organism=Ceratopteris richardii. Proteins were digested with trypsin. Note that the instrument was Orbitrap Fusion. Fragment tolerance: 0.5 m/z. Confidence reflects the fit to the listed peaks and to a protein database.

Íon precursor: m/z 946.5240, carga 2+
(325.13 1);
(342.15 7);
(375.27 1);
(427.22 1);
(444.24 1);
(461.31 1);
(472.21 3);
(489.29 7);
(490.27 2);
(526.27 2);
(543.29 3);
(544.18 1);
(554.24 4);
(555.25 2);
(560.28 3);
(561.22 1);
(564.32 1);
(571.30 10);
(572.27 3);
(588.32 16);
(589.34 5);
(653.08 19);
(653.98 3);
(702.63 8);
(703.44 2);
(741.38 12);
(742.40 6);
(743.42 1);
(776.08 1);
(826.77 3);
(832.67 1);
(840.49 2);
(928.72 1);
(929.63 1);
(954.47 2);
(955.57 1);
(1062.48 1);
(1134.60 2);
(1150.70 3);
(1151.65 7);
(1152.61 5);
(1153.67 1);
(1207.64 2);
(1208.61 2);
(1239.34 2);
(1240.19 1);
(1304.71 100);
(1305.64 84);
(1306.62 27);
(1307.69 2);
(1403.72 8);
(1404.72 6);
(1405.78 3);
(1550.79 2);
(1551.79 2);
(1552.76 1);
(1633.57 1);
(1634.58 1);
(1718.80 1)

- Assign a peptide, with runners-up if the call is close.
  1. NNLFVPGPVNVPEQVLR	0.99

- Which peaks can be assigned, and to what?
  1304.71 y_12, 1305.64 y_12 M+1, 653.08 y_12^2+, 588.32 b_5, 741.38 y_6, 571.30 b_5-17, 702.63 y_13^2+, 1403.72 y_13, 1151.65 b_11, 489.29 b_4, 342.15 b_3, 1404.72 y_13 M+1, 742.40 b_7, 1152.61 b_11 M+1, 589.34 b_5 M+1, 572.27 b_5-17 M+1, 1150.70 y_10, 472.21 b_4-17, 560.28 a_5, 1207.64 y_11, 1550.79 y_14, 1551.79 y_14 M+1, 490.27 b_4 M+1, 840.49 y_7, 1208.61 y_11 M+1, 325.13 b_3-17, 743.42 b_7 M+1